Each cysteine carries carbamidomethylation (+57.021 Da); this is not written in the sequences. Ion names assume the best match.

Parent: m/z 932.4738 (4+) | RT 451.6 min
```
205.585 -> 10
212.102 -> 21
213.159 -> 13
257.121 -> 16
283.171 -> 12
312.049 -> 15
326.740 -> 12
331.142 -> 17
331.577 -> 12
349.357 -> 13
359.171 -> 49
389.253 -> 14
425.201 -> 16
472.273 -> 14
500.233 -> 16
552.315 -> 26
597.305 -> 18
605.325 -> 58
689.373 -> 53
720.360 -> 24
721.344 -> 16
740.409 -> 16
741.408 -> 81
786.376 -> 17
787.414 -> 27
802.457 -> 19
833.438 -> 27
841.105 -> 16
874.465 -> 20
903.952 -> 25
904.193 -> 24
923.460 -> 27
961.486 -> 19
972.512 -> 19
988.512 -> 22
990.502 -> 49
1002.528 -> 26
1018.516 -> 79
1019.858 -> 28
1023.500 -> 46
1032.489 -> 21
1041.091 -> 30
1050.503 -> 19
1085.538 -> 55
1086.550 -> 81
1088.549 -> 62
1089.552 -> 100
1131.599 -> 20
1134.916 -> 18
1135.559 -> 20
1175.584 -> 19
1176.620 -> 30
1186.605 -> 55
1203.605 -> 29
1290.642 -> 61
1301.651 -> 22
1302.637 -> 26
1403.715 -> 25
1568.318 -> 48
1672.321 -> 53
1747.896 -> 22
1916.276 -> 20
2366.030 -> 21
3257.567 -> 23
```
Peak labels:
- 389.25: y3
- 552.32: y4
- 689.37: y5
- 802.46: y6
- 1002.53: y8
- 1131.60: y9
- 1135.56: y20++
- 990.50: y26+++
- 1023.50: y27+++
- 1085.54: y28+++
- 903.95: y31++++
- 1088.55: b9-H2O
- 1089.55: b9-NH3
- 1301.65: b11-H2O
- 1302.64: b11-NH3
- 720.36: b12-NH3++
- 961.49: b17-NH3++
- 359.17: internal-PNF
Matches: {"IPNFWVTTFVNHPQVSALLGEEDEEALHYLTR as its M+1 isotope": "more likely than not", "IPN(deam)FWVTTFVNHPQVSALLGEEDEEALHYLTR": "less likely", "IPNFWVTTFVN(deam)HPQVSALLGEEDEEALHYLTR": "less likely"}
From protein: Protein SET (SET, Q01105)

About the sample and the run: The sample originates from Homo sapiens. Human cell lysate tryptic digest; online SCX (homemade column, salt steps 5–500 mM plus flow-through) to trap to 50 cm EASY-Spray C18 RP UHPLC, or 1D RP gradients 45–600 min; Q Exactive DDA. Sample conditions: material: cell lysate tryptic digest; method: 1D RP UHPLC-MS/MS, 480 min gradient. Protease: trypsin. Acquired with HCD fragmentation.